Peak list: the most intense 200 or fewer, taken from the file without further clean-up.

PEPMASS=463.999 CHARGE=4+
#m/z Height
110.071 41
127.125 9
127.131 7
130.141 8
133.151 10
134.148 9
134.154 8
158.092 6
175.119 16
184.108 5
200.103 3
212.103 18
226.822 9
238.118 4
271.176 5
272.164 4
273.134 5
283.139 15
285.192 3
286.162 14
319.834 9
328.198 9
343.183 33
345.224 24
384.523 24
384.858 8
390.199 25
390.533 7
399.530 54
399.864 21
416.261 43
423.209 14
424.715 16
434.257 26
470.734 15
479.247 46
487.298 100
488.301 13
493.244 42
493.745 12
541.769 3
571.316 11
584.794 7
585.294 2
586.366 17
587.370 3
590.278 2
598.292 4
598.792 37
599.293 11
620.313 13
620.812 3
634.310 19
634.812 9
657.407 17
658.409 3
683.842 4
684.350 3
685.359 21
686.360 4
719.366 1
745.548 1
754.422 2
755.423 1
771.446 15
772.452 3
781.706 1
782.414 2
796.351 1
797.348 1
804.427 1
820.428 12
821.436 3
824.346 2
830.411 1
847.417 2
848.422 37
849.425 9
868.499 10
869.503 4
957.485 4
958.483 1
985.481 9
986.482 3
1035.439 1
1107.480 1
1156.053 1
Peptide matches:
1) [TMTpro]-EHNYHPNAVAAGLR [0.99]
Calculated mass: 1851.9665 Da
Share of listed intensity explained: 81%
Backbone bonds with an ion: 12 of 13
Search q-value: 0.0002
Neutral mass: 1851.967 Da
Residues the ladder does not order: G12-L13
Fragment ions: 487.30 is y5, 399.53 is b7^3, 416.26 is y4, 493.24 is b5^2, 110.07 is Imm-H, 598.79 is b7^2, 848.42 is b4, 343.18 is b3^2, 434.26 is b1, 345.22 is y3, 685.36 is b3, 399.86 is b7^3 isotope, 634.31 is b8^2, 212.10 is internal-PN, 657.41 is y7, 586.37 is y6, 424.72 is b4^2, 175.12 is y1, 283.14 is internal-PNA, 771.45 is y8, 423.21 is b8^3, 286.16 is b2^2, 488.30 is y5 isotope, 493.75 is b5^2 isotope, 820.43 is a4, 571.32 is b2, 599.29 is b7^2 isotope, 868.50 is y9, 133.15 is reporter ion, 127.13 is reporter ion, 134.15 is reporter ion, 985.48 is b5, 634.81 is b8^2 isotope, 328.20 is y3-NH3, 849.43 is b4 isotope, 130.14 is reporter ion, 134.15 is reporter ion, 127.13 is reporter ion, 158.09 is y1-NH3, 271.18 is y2-NH3, 184.11 is internal-PN-CO, 683.84 is b9^2, 869.50 is y9 isotope, 957.49 is a5, 686.36 is b3 isotope, 587.37 is y6 isotope, 200.10 is internal-AAG, 772.45 is y8 isotope, 986.48 is b5 isotope, 541.77 is b6^2, 684.35 is b9^2 isotope, 658.41 is y7 isotope, 821.44 is a4 isotope, 590.28 is b7-NH3^2, 754.42 is y8-NH3, 830.41 is b4-H2O, 719.37 is b10^2, 755.42 is y8-NH3 isotope, 958.48 is a5 isotope

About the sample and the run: The protein sample was treated with trypsin for digestion. Which instrument? Orbitrap Fusion Lumos.